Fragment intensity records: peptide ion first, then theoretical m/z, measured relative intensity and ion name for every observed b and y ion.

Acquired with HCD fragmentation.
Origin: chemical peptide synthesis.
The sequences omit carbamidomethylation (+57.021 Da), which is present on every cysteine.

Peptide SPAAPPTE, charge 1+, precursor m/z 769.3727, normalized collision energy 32
185.0921 20 (b2),
249.1081 20 (y2),
256.1292 80 (b3),
327.1663 50 (b4),
346.1609 120 (y3),
424.2191 20 (b5),
443.2137 999 (y4),
514.2507 20 (y5)

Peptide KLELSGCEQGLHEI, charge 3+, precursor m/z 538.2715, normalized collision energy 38
132.1019 110 (y1),
242.1863 150 (b2),
261.1445 40 (y2),
284.6581 10 (y5²⁺),
286.1761 30 (b5²⁺),
371.2289 350 (b3),
398.2034 999 (y3),
484.3130 360 (b4),
511.2875 100 (y4),
568.3090 509 (y5),
571.3450 210 (b5),
628.3665 330 (b6),
696.3675 100 (y6),
788.3971 220 (b7),
825.4101 90 (y7),
917.4397 60 (b8),
1042.4623 10 (y9)

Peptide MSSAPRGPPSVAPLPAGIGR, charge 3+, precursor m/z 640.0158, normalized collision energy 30
175.1190 20 (y1),
219.0798 70 (b2),
285.6715 260 (y6²⁺),
377.1489 20 (b4),
390.7400 90 (y8²⁺),
402.2459 60 (y4),
426.2585 50 (y9²⁺),
473.2831 50 (y5),
484.7346 60 (b10²⁺),
534.2687 60 (b11²⁺),
569.7873 40 (b12²⁺),
570.3358 929 (y6),
618.3137 50 (b13²⁺),
630.3028 10 (b6),
683.4199 80 (y7),
687.3243 10 (b7),
771.4492 140 (y16²⁺),
780.4727 999 (y8),
806.9677 40 (y17²⁺),
850.4838 190 (y18²⁺),
851.5098 140 (y9),
893.9998 200 (y19²⁺),
968.4619 190 (b10),
1067.5303 180 (b11),
1138.5674 340 (b12),
1348.7042 30 (b14)

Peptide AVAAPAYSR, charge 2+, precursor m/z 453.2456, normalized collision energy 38
171.1128 789 (b2),
175.1190 170 (y1),
242.1499 519 (b3),
262.1510 50 (y2),
297.1557 260 (y5²⁺),
313.1870 10 (b4),
425.2143 150 (y3),
496.2514 260 (y4),
593.3042 999 (y5),
664.3413 230 (y6),
735.3784 809 (y7)

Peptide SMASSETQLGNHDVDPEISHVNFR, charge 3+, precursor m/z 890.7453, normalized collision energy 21
175.1190 30 (y1),
219.0798 200 (b2),
290.1169 120 (b3),
377.1489 60 (b4),
436.2303 50 (y3),
535.2987 30 (y4),
549.7881 999 (y9²⁺),
593.2236 30 (b6),
607.3016 110 (y10²⁺),
656.8359 80 (y11²⁺),
672.3576 40 (y5),
694.2712 30 (b7),
759.3896 140 (y6),
782.8788 30 (y13²⁺),
786.8334 110 (b15²⁺),
822.3298 40 (b8),
835.3597 30 (b16²⁺),
839.9003 40 (y14²⁺),
868.4109 230 (y15²⁺),
899.8810 40 (b17²⁺),
924.9530 140 (y16²⁺),
935.4139 80 (b9),
956.4231 40 (b18²⁺),
988.9823 110 (y17²⁺),
1001.5163 30 (y8),
1039.5061 140 (y18²⁺),
1098.5691 190 (y9),
1104.0275 150 (y19²⁺),
1147.5435 190 (y20²⁺),
1191.0594 190 (y21²⁺),
1213.5961 50 (y10),
1226.5780 270 (y22²⁺),
1457.6326 30 (b14),
1572.6594 220 (b15)